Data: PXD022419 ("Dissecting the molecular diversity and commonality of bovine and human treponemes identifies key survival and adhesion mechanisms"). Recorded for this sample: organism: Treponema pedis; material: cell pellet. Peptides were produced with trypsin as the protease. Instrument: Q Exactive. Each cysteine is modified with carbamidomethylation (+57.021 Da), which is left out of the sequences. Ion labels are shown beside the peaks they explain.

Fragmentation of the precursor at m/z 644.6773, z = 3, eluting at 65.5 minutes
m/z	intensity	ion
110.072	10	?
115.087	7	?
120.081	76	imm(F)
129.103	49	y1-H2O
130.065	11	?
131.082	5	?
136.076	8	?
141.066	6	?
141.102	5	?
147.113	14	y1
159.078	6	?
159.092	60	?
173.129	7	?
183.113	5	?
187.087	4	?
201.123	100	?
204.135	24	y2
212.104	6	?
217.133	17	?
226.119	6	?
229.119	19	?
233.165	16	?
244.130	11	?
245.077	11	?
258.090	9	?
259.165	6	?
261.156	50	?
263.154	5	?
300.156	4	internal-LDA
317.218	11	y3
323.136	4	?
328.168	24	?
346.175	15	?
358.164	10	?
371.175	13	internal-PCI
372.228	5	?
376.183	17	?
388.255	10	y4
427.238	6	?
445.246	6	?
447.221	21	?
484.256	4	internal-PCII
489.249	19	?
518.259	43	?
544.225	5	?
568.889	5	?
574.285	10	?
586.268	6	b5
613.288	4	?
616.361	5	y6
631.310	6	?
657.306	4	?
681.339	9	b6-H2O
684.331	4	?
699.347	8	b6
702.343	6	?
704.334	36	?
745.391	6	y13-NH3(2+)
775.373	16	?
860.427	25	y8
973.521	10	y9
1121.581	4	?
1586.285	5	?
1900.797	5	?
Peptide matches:
1. EKAPCIIFIDELDAIGK | 0.70
2. EKAPCIIFIDEIDAIGK | 0.25
Measured neutral mass: 1931.010 Da
Probably mixed in: DLPFTVEGAASAAWAADNK, charge 3, m/z 645.32; its peaks: 229.119 is b2 | 261.156 is y2 | 376.183 is y3 | 447.221 is y4 | 518.259 is y5 | 574.285 is b5 | 704.334 is y6 | 775.373 is y7